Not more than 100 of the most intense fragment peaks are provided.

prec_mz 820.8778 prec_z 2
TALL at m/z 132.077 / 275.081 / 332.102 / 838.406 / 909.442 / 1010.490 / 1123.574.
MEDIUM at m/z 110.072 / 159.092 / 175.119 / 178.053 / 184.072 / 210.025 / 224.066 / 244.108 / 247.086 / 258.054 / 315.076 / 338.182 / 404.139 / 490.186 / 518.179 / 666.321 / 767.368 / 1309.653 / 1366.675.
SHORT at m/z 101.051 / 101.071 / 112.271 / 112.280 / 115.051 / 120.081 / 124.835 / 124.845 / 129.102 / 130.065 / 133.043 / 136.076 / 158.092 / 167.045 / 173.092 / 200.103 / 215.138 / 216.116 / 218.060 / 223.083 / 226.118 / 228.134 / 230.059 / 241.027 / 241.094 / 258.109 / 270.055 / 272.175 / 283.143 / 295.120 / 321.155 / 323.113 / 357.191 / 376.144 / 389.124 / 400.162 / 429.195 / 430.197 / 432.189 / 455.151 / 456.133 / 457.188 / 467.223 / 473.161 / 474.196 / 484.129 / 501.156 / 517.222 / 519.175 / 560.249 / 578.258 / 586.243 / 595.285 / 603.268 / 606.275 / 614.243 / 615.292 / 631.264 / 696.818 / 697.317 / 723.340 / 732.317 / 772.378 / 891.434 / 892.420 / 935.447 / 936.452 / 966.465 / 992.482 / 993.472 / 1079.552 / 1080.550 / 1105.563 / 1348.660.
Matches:
1. NC(+57.02)GWLTAATAQEYR (very high)
PTMs: carbamidomethylation on C2 | Chemical formula: C70H105N21O23S | Theoretical neutral mass: 1639.7413 Da | Precursor error: -0.1 ppm | Share of listed intensity explained: 75% | Bonds covered: 12 of 13 | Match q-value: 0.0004 | Neutral mass: 1639.741 Da
Annotated peaks: 101.07 = immonium Q | 133.04 = immonium C(cam) | 136.08 = immonium Y | 158.09 = y1-NH3 | 159.09 = immonium W | 173.09 = internal TA | 175.12 = y1 | 200.10 = internal AQ | 215.14 = internal LT | 218.06 = internal C(+57.02)G | 244.11 = internal GW | 247.09 = a2 | 258.05 = b2-NH3 | 258.11 = internal QE | 275.08 = b2 | 315.08 = b3-NH3 | 321.16 = y2-NH3 | 332.10 = b3 | 338.18 = y2 | 357.19 = internal GWL | 404.14 = internal C(+57.02)GW | 467.22 = y3 | 490.19 = a4 | 501.16 = b4-NH3 | 517.22 = internal C(+57.02)GWL | 518.18 = b4 | 578.26 = y4-NH3 | 595.29 = y4 | 603.27 = a5 | 614.24 = b5-NH3 | 631.26 = b5 | 666.32 = y5 | 732.32 = b6 | 767.37 = y6 | 838.41 = y7 | 891.43 = y8-H2O | 892.42 = y8-NH3 | 909.44 = y8 | 992.48 = y9-H2O | 993.47 = y9-NH3 | 1010.49 = y9 | 1105.56 = y10-H2O | 1123.57 = y10 | 1309.65 = y11 | 1348.66 = y12-H2O | 1366.68 = y12

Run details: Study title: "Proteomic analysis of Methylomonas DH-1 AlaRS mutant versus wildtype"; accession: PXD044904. Species of origin: Methylomonas sp. Experimental condition: strain: DH-1; material: cells; medium: nitrate mineral salts medium with 20% methane. enzyme=trypsin. Spectra were acquired by HCD fragmentation; the instrument was Q Exactive Plus.